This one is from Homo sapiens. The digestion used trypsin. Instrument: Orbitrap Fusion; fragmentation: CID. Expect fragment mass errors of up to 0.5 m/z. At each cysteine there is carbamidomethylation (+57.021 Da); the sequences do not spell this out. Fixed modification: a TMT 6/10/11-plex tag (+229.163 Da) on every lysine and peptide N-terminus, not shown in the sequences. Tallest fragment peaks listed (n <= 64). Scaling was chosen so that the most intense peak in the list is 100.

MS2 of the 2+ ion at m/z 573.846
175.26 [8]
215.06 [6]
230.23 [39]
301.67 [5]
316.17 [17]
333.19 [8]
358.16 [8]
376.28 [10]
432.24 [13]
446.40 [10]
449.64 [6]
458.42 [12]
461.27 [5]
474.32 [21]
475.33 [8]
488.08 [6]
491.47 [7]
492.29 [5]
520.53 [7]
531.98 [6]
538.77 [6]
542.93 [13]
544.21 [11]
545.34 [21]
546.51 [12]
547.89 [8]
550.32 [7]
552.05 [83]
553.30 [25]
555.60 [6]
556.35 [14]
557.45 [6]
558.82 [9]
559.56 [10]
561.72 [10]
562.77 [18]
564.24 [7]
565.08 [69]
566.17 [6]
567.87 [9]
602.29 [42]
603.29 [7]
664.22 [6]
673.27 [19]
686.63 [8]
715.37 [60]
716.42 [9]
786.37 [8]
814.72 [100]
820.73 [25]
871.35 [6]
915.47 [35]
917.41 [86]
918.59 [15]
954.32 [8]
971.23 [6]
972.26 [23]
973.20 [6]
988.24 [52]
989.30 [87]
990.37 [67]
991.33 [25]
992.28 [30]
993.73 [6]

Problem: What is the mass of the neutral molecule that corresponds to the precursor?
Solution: Computed: 1145.677 Da. Method: (m/z − 1.00728) × 2.

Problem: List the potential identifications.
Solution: PFQLVTGR
Estimated confidence: 0.99

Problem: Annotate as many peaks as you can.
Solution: 175.26: y1, 215.06: y2-NH3, 316.17: y3-NH3, 333.19: y3, 432.24: y4, 446.40: a2, 474.32: b2, 475.33: b2 M+1, 545.34: y5, 565.08: precursor-H2O++, 602.29: b3, 603.29: b3 M+1, 673.27: y6, 715.37: b4, 716.42: b4 M+1, 814.72: b5, 915.47: b6

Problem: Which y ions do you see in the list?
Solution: y1, y3, y4, y5 and y6.

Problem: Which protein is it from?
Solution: Alcohol dehydrogenase class-3 (ADH5, P11766), residues 305 to 312.

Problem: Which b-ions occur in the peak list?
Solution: b2, b3, b4, b5 and b6.